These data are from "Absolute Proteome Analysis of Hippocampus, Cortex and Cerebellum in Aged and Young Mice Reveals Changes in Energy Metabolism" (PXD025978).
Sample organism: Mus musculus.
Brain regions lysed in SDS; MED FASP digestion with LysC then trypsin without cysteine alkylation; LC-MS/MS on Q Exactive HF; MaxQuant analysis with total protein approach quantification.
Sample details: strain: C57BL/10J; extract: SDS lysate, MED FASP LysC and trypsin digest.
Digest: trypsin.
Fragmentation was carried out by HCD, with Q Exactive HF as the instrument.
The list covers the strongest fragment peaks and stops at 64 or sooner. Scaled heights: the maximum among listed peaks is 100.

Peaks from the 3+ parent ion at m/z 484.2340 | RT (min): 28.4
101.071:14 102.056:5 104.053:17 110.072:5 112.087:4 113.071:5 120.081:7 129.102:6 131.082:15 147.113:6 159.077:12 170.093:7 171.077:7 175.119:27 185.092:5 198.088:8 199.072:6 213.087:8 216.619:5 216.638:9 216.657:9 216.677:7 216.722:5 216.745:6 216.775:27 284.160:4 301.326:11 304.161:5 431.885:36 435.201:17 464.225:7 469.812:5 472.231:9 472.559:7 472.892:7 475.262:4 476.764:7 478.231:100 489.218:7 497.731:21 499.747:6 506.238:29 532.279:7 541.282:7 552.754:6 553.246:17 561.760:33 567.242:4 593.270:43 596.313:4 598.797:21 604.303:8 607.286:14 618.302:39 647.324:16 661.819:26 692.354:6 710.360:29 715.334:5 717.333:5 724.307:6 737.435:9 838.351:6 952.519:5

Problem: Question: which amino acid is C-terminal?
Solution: Residue: arginine (R).

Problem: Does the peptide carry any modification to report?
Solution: None.

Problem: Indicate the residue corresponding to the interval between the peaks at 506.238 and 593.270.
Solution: Subtraction gives 87.032, which matches the residue mass of serine (S) (87.032).

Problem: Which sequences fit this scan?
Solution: QSIQRNMSAMER (99%)

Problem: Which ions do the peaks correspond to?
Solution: 478.231 -> prec-H2O+++ | 593.270 -> y5 | 618.302 -> y10++ | 561.760 -> y9++ | 506.238 -> y4 | 710.360 -> b6-NH3 | 175.119 -> y1 | 661.819 -> y11++ | 497.731 -> y8++ | 104.053 -> M immonium | 435.201 -> y3 | 553.246 -> y9-NH3++ | 131.082 -> int. SA-CO | 101.071 -> a1 | 159.077 -> int. SA | 198.088 -> b2-H2O | 464.225 -> b8-H2O++ | 552.754 -> y9-H2O++ | 838.351 -> y7 | 499.747 -> b9-H2O++ | 199.072 -> b2-NH3 | 724.307 -> y6 | 304.161 -> y2 | 102.056 -> E immonium | 596.313 -> b5-NH3 | 112.087 -> R-NH3 immonium

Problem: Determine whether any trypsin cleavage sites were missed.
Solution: Yes, 1; the enzyme did not cut after R5.

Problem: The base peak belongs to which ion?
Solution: Ion prec-H2O+++ is the peak at m/z 478.231: the whole peptide after loss of water.

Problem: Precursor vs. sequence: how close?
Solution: The deviation from the calculated m/z of 484.2345 is -1.0 ppm.